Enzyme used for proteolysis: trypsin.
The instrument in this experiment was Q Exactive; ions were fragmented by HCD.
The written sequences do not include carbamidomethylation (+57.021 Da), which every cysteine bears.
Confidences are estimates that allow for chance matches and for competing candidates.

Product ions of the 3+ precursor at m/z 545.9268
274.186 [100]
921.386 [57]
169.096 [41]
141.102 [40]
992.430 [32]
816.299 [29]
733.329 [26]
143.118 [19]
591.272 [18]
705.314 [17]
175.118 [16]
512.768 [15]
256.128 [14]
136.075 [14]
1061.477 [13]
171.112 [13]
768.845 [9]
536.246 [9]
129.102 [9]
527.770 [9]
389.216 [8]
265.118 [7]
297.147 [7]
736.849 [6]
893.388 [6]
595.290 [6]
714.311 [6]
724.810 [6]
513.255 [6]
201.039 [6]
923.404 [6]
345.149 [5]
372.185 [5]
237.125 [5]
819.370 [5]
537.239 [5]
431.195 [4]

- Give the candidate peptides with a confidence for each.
  1. VAM(ox)EKPASTNSDDVR (confidence 0.98)

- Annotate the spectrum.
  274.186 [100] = y2+
921.386 [57] = n/a
169.096 [41] = int(PA)
141.102 [40] = int(PA-CO)
992.430 [32] = n/a
816.299 [29] = n/a
733.329 [26] = y13++
143.118 [19] = a2+
591.272 [18] = y5+
705.314 [17] = y6+
175.118 [16] = y1+
512.768 [15] = n/a
256.128 [14] = int(PAS)
136.075 [14] = n/a
1061.477 [13] = y10+
171.112 [13] = b2+
768.845 [9] = y14++
536.246 [9] = n/a
129.102 [9] = n/a
527.770 [9] = n/a
389.216 [8] = y3+
265.118 [7] = n/a
297.147 [7] = n/a
736.849 [6] = y14-CH4SO++
893.388 [6] = y8+
595.290 [6] = y11++
714.311 [6] = n/a
724.810 [6] = y13-NH3++
513.255 [6] = n/a
201.039 [6] = n/a
923.404 [6] = n/a
345.149 [5] = n/a
372.185 [5] = b7++
237.125 [5] = n/a
819.370 [5] = n/a
537.239 [5] = n/a
431.195 [4] = n/a

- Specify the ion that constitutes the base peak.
  The ion at m/z 274.186 is y2+, corresponding to the last 2 residues (VR), charge 1+.

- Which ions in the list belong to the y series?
  y1, y2, y3, y5, y6, y8, y10, y11, y13 and y14.

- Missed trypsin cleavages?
  It has none.

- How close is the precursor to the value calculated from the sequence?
  theoretical_mz=545.9263; error=+1.0 ppm.